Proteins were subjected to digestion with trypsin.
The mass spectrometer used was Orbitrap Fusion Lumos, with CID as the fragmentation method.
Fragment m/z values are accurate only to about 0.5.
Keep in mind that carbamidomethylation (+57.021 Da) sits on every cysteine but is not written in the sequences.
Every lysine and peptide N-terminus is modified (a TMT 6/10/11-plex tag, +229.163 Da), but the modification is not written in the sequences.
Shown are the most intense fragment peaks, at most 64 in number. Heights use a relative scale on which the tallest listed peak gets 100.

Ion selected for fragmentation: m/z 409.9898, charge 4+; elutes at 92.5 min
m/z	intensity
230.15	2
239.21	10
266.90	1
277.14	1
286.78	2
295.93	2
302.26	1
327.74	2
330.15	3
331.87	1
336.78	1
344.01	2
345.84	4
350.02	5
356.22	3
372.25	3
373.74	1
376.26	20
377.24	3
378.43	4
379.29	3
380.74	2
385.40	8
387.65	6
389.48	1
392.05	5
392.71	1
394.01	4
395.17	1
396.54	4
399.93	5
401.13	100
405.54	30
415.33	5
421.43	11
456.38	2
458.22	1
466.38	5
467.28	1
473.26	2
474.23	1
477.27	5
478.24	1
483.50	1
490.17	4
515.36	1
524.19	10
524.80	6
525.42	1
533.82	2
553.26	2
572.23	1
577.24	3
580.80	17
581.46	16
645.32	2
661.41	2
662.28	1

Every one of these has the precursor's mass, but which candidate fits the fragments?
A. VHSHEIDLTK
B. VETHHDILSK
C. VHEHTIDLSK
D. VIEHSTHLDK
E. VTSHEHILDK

The answer is A, VHSHEIDLTK.

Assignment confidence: 95%
Matched peaks:
  239.21 y2^2
  376.26 y1
  377.24 y1 isotope
  385.40 y8-H2O^3
  401.13 b5-H2O^2 or y5-H2O^2
  405.54 precursor-H2O^4
  421.43 b9^3
  466.38 b2
  467.28 b2 isotope
  477.27 y2
  478.24 y2 isotope
  524.19 b7^2
  553.26 b3
  580.80 b8^2